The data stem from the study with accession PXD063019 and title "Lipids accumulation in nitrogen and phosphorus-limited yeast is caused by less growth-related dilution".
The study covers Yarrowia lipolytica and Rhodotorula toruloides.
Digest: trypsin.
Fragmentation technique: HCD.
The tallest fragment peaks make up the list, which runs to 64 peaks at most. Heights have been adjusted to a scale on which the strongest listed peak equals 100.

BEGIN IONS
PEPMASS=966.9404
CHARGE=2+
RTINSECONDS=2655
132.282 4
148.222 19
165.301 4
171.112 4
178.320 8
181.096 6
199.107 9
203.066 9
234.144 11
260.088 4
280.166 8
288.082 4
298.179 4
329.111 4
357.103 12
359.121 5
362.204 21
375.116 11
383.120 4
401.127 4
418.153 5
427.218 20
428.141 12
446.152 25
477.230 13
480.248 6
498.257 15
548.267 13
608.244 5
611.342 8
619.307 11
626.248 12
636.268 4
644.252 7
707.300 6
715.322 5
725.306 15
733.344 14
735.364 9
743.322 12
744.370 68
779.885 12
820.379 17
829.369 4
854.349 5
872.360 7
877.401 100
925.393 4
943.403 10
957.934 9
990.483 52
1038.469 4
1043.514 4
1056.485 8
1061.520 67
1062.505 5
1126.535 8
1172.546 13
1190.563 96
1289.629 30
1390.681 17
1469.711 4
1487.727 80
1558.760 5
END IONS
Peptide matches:
#1 SDGDAPTVEALGSNAADGASK (almost certain, 99%)
Modified residues: none
Elemental formula: C77H125N23O35
Calculated mass: 1931.8708 Da
Precursor mass error: -2.4 ppm
Intensity explained: 91%
Backbone bonds with an ion: 17 of 20
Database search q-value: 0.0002
Taxon: Rhodotorula toruloides
Observed mass: 1931.866 Da
Order not fixed by the main ion series: S1-D2, G18-A19, S20-K21
Fragment annotation: internal LG (171.11) | internal PT-H2O (181.10) | internal PT (199.11) | b2+ (203.07) | y2+ (234.14) | b3+ (260.09) | internal PTV-H2O (280.17) | internal DGD (288.08) | internal PTV (298.18) | b4-H2O+ (357.10) | internal DGDA (359.12) | y4+ (362.20) | b4+ (375.12) | internal PTVE (427.22) | b5-H2O+ (428.14) | b5+ (446.15) | y5+ (477.23) | internal PTVEA (498.26) | y6+ (548.27) | internal PTVEAL (611.34) | y7+ (619.31) | b7-H2O+ (626.25) | b7+ (644.25) | a8+ (715.32) | b8-H2O+ (725.31) | y8+ (733.34) | y16-H2O++ (735.36) | b8+ (743.32) | y16++ (744.37) | y17++ (779.89) | y9+ (820.38) | b9-H2O+ (854.35) | b9+ (872.36) | y10+ (877.40) | b10-H2O+ (925.39) | b10+ (943.40) | precursor-H2O++ (957.93) | y11+ (990.48) | b11-H2O+ (1038.47) | y12-H2O+ (1043.51) | b11+ (1056.49) | y12+ (1061.52) | y13-H2O+ (1172.55) | y13+ (1190.56) | y14+ (1289.63) | y15+ (1390.68) | y16-H2O+ (1469.71) | y16+ (1487.73) | y17+ (1558.76)